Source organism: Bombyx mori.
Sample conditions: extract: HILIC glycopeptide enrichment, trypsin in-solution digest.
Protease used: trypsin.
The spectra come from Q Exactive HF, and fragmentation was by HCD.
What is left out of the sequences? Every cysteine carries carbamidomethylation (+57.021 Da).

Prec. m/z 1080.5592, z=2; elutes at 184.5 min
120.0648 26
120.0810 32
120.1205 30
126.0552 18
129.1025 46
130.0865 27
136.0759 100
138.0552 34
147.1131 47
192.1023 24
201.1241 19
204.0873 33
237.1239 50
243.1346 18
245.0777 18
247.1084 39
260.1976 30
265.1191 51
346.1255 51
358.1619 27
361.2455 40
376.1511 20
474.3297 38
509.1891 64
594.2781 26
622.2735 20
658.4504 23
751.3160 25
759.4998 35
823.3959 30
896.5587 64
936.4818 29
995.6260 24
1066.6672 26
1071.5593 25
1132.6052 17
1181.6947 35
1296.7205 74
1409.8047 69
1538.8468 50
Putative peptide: YTEDLELDDAVHTAILTLK
P(correct): 99%
Close rivals: -
PTMs: none | Error: +1.9 ppm | Intensity explained: 80% | Source protein: Proteasome subunit alpha type (Q1HQB7) | Position in protein: 178-196 | Species: Bombyx mori
Ion assignments:
m/z 129.1025: y1-H2O
m/z 130.0865: y1-NH3
m/z 136.0759: imm. Y
m/z 147.1131: y1
m/z 237.1239: a2
m/z 243.1346: int LE
m/z 245.0777: int ED
m/z 247.1084: b2-H2O
m/z 260.1976: y2
m/z 265.1191: b2
m/z 346.1255: int TED
m/z 358.1619: int EDL
m/z 361.2455: y3
m/z 376.1511: b3-H2O
m/z 474.3297: y4
m/z 509.1891: b4
m/z 594.2781: a5
m/z 622.2735: b5
m/z 658.4504: y6
m/z 751.3160: b6
m/z 759.4998: y7
m/z 896.5587: y8
m/z 995.6260: y9
m/z 1066.6672: y10
m/z 1071.5593: parent-H2O++
m/z 1181.6947: y11
m/z 1296.7205: y12
m/z 1409.8047: y13
m/z 1538.8468: y14